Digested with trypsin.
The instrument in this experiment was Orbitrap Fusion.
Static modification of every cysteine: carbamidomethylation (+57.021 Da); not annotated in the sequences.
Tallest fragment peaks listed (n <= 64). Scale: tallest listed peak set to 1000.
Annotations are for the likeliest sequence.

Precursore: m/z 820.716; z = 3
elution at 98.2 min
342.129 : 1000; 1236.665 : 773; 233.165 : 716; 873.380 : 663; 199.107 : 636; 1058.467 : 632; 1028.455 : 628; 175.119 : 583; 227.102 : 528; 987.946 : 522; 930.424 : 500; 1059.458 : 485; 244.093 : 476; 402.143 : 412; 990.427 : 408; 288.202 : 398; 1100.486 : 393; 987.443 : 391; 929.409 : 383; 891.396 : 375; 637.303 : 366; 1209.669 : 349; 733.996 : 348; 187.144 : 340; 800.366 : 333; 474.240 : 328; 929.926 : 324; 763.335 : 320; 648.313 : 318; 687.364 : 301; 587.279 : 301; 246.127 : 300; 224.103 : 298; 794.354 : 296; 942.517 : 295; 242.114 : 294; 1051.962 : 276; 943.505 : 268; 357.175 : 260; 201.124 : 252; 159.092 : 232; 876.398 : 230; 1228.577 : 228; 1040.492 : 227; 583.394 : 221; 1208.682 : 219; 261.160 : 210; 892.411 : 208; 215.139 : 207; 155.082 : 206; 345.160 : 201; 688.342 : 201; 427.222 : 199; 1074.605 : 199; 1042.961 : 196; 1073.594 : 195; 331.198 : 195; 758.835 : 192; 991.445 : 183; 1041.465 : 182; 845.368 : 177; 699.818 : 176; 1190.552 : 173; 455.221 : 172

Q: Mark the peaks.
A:
175.119,y1
288.202,y2
648.313,y5
763.335,y6
891.396,y7
1028.455,y8
1228.577,y10
758.835,y12++
794.354,y13++
873.380,y15++
929.926,y16++
987.443,y17++
1051.962,y18++
1100.486,y19++
733.996,y19+++
261.160,b2
1042.961,y18-H2O++
233.165,a2
342.129,PED internal
930.424,y16++ isotope
987.946,y17++ isotope

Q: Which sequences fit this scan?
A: LFPEDLGTACQSLHQDCAELR
Assignment confidence: 99%
Other possibilities: none found